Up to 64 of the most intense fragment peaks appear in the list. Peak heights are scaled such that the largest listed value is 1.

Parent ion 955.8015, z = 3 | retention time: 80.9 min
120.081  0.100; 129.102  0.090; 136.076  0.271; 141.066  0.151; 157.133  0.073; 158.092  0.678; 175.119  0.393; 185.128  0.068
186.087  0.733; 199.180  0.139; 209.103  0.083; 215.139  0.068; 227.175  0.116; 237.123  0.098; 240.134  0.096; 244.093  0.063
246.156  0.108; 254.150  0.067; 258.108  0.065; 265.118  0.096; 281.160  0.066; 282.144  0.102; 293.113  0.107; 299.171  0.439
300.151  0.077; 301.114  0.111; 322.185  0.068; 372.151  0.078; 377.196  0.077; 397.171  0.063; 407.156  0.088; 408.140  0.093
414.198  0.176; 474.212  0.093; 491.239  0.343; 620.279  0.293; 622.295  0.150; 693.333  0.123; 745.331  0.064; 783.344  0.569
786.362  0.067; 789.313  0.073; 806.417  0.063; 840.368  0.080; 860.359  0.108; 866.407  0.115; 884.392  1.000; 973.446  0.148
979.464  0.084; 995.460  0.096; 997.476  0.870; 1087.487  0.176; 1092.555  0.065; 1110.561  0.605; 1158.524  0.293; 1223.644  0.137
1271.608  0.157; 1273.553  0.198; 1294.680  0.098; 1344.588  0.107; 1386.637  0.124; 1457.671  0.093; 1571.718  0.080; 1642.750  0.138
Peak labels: 175.119: y1 +R, 246.156: y2 +A, 377.196: y3 +M, 491.239: y4 +N, 620.279: y5 +E, 783.344: y6 +Y, 884.392: y7 +T, 997.476: y8 +L, 1110.561: y9 +L, 1223.644: y10 +I, 1294.680: y11 +A, 186.087: b2 +NA, 299.171: b3 +L, 414.198: b4 +D, 1087.487: b9, 1158.524: b10 +A, 1271.608: b11 +L, 693.333: b12++ +N, 1571.718: b14 +AD, 786.362: b14++, 1642.750: b15 +A, 474.212: y4-NH3, 979.464: y8-H2O, 1092.555: y9-H2O, 281.160: b3-H2O, 282.144: b3-NH3, 397.171: b4-NH3, 158.092: a2, 157.133: internal AL-CO, 185.128: internal AL, 199.180: internal IL-CO, 209.103: internal HA, 215.139: internal LT, 227.175: internal IL, 237.123: internal TY-CO, 244.093: internal EN, 258.108: internal ADA, 265.118: internal TY, 293.113: internal YE, 301.114: internal NAD, 322.185: internal LHA, 372.151: internal NADA, 407.156: internal YEN, 408.140: internal DYE, 136.076: Imm-Y
Peptide call: NALDYEMLHALNADAILLTYENMAR
Confidence: 0.99
Could also be: -
Theoretical neutral mass: 2864.3837 Da
Error: -0.4 ppm
Bonds covered: 18 of 24
Protein: Iron compound ABC transporter, periplasmic iron compound-binding protein, putative (TDE_0748, Q73PP9)
Measured neutral mass: 2864.383 Da

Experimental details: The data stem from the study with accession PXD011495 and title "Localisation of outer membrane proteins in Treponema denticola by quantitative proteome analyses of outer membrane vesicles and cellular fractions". The sample was obtained from Treponema denticola ATCC 35405. The sample: strain: ATCC 35405. Enzymatic digestion was performed using trypsin. MS/MS acquired on Q Exactive.